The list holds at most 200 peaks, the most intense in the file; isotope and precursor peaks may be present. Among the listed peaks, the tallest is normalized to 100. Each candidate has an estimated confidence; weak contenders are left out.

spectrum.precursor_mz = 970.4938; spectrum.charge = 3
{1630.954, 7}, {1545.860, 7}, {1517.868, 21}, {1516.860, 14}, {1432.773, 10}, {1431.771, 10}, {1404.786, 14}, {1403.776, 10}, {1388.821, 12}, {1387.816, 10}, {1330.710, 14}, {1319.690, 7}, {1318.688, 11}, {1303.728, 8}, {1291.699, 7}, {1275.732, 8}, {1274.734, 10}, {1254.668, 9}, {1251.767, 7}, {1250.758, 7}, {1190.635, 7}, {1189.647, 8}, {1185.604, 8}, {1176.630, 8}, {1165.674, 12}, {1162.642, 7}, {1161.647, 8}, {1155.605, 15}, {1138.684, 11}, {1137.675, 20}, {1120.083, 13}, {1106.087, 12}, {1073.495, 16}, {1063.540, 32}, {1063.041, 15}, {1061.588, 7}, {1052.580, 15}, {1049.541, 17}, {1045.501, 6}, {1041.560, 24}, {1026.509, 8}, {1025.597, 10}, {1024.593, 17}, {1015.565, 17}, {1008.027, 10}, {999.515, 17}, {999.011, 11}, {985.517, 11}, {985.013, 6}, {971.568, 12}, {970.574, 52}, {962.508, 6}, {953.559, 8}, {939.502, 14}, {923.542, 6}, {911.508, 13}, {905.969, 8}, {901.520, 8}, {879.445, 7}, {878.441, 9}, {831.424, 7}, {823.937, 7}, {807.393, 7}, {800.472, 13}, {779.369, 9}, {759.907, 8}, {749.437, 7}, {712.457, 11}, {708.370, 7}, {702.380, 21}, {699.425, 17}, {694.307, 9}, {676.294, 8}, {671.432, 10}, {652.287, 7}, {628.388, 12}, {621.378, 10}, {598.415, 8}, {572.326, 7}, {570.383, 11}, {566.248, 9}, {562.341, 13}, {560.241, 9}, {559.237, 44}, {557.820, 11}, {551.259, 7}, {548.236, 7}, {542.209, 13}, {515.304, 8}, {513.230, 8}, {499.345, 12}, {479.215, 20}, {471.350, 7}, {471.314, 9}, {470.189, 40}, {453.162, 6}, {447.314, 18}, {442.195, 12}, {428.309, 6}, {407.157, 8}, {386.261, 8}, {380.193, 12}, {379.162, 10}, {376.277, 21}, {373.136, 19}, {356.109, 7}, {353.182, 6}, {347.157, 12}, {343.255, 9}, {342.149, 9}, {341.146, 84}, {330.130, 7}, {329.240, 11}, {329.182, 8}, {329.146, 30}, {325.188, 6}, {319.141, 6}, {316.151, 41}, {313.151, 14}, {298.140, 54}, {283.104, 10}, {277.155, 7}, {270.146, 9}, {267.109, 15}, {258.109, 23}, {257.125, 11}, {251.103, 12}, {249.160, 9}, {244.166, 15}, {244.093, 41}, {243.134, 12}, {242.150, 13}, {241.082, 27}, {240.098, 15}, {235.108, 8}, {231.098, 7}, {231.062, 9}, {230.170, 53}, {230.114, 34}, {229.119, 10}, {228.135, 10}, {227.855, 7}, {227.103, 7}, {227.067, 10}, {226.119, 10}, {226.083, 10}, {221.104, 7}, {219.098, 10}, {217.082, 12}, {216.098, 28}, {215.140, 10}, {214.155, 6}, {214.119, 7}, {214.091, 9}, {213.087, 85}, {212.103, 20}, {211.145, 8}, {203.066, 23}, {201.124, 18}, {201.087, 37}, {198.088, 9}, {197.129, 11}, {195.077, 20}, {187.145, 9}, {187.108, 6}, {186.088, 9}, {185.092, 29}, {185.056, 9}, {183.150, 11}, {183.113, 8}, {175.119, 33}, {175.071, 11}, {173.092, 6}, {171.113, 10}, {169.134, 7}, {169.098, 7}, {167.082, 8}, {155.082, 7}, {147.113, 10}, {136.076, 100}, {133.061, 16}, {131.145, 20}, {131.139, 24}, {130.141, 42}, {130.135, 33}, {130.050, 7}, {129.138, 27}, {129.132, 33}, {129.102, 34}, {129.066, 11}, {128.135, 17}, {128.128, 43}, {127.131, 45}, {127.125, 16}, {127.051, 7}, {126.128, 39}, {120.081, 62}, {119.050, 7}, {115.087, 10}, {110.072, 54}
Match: DSLYSQIEHITGVRPTAQQLLPDQEA (prob. 90%)
Calculated mass: 2908.4567 Da
Precursor mass error: +1.0 ppm
Share of listed intensity explained: 37%
Cleavages seen: 12 of 25
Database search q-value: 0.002
Order not shown by the fragments: D1-S2, E8-H9, I10-Q18, P22-D23, E25-A26
Peak identities:
imm. Y 136.076
internal PDQ 341.146
imm. H 110.072
b3-H2O+ 298.140
tag reporter 127.131
y5+ 559.237
tag reporter 128.128
tag reporter 130.141
b3+ 316.151
internal PDQE 470.189
tag reporter 126.128
y2-H2O+ 201.087
tag reporter 129.132
tag reporter 130.135
b19++ iso1 1063.540
y3-H2O+ 329.146
tag reporter 129.138
tag reporter 131.139
b2+ 203.066
tag reporter 131.145
b4+ 479.215
internal DQE 373.136
b18++ iso1 999.515
tag reporter 128.135
tag reporter 127.125
b9+ 1073.495
b19++ 1063.041
y5-NH3+ 542.209
y3+ 347.157
internal IEH 380.193
a2+ 175.071
b18++ 999.011
internal YSQ 379.162
y2+ 219.098
y5+ iso1 560.241
b6+ 694.307
internal PTA 270.146
b2-H2O+ 185.056
b5+ 566.248
internal PDQ iso1 342.149
b6-H2O+ 676.294
internal SQI 329.182
b7+ 807.393
y3-NH3+ 330.130
b5-H2O+ 548.236
a9+ 1045.501

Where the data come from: The specimen is from Drosophila melanogaster. Sample conditions: extract: iPOND streptavidin pull-down of EdU-labelled nascent chromatin; multiplexed conditions: EdU pulse and thymidine chase replicates. enzyme=trypsin. Dissociation method: HCD.